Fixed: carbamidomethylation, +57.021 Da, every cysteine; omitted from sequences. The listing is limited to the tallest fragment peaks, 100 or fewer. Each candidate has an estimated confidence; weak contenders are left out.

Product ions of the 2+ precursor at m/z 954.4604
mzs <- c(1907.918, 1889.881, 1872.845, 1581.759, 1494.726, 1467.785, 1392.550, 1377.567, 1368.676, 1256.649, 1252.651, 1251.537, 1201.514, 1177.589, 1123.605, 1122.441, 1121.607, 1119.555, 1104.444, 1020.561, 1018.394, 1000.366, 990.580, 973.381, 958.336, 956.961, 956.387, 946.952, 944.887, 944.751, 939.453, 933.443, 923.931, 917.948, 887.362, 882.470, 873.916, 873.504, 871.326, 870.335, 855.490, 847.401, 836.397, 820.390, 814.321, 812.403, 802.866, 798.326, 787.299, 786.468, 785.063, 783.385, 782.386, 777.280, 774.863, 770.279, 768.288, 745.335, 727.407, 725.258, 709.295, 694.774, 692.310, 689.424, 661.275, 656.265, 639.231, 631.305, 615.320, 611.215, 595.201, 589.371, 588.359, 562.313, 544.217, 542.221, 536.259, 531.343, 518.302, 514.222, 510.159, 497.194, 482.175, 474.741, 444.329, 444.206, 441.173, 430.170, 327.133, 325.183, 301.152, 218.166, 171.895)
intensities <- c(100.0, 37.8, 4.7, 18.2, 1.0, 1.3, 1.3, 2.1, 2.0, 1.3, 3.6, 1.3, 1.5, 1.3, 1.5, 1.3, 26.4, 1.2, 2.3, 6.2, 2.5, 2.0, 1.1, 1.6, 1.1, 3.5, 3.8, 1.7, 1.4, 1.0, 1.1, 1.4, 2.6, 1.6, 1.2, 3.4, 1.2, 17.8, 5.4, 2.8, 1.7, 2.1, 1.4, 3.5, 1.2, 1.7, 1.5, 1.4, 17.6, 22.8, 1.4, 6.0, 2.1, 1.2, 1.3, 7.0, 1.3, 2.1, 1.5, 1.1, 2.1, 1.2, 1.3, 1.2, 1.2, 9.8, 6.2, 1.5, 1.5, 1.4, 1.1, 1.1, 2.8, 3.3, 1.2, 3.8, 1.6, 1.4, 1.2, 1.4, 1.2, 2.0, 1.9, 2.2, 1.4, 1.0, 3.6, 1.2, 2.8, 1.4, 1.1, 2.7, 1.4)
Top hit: YYNTNMTFSPTGSLIAK - 0.99
Modifications: none | Molecular formula: C86H130N20O27S | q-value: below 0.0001 | Protein: CN hydrolase domain-containing protein (PDIGIT_LOCUS1626, A0A9W4U3K4) | Residues: 147-163 | Precursor neutral mass: 1906.906 Da
Peak identities: 531.343 -> y5+, 588.359 -> y6+, 689.424 -> y7+, 786.468 -> y8+, 873.504 -> y9+, 1020.561 -> y10+, 1121.607 -> y11+, 1252.651 -> y12+, 1581.759 -> y15+, 327.133 -> b2+, 441.173 -> b3+, 542.221 -> b4+, 656.265 -> b5+, 787.299 -> b6+, 1122.441 -> b9+, 1377.567 -> b12+, 855.490 -> y9-H2O+, 782.386 -> y15-H2O++, 639.231 -> b5-NH3+, 770.279 -> b6-NH3+, 870.335 -> b7-H2O+, 871.326 -> b7-NH3+, 1018.394 -> b8-NH3+, 1104.444 -> b9-H2O+, 1201.514 -> b10-H2O+, 514.222 -> a4+, 1907.918 -> precursor+

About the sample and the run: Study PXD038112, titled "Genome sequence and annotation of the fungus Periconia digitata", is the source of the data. The sample under study is from Periconia digitata. Conditions of this sample: strain: Y3 (CNCM I-4278); material: mycelium. The proteins were cleaved with trypsin. Source instrument: timsTOF Pro.